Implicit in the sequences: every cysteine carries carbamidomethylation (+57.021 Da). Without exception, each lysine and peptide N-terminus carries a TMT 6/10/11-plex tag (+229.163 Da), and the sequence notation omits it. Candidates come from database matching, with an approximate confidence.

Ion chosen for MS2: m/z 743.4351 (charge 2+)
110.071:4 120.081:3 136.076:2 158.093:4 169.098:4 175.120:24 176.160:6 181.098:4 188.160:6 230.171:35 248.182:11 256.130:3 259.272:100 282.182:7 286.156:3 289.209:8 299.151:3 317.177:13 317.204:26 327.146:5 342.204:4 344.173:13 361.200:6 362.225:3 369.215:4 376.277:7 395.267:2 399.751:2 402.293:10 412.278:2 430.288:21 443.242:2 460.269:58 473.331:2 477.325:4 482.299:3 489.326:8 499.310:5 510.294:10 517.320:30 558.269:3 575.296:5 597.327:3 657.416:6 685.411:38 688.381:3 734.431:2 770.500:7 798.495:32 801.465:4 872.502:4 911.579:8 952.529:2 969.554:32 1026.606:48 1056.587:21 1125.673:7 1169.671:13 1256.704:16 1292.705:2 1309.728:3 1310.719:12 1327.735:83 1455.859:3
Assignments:
- y1, 175.120
- y2, 361.200
- y3, 460.269
- y4, 575.296
- y5, 688.381
- y6, 801.465
- y7, 872.502
- y8, 969.554
- y9, 1056.587
- y10, 1169.671
- b1, 317.204
- b2, 430.288
- b3, 517.320
- b5, 685.411
- b6, 798.495
- b7, 911.579
- b8, 1026.606
- b9, 1125.673
- y1-NH3, 158.093
- y2-NH3, 344.173
- y3-NH3, 443.242
- y4-NH3, 558.269
- y8-NH3, 952.529
- b2-H2O, 412.278
- b3-H2O, 499.310
- a1, 289.209
- a2, 402.293
- a3, 489.326
- a5, 657.416
- a6, 770.500
- parent-H2O 2+, 734.431
- internal PA, 169.098
- internal SPA, 256.130
- internal PAL, 282.182
- internal VW, 286.156
- internal LID, 342.204
- internal LSPA, 369.215
- internal PALI, 395.267
- internal PALID, 510.294
- tag ion, 230.171
Candidate peptides: {"SLSPALIDVWR": "99%"}
Mods: only the fixed ones
Protein's organism: Bacillus subtilis

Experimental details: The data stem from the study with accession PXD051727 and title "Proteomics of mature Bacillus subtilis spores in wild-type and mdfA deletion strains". The sample comes from Bacillus subtilis PY79. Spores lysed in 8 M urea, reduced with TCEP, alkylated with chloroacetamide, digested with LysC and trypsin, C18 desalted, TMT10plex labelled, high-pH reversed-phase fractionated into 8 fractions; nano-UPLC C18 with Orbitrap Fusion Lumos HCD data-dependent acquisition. Protease: trypsin.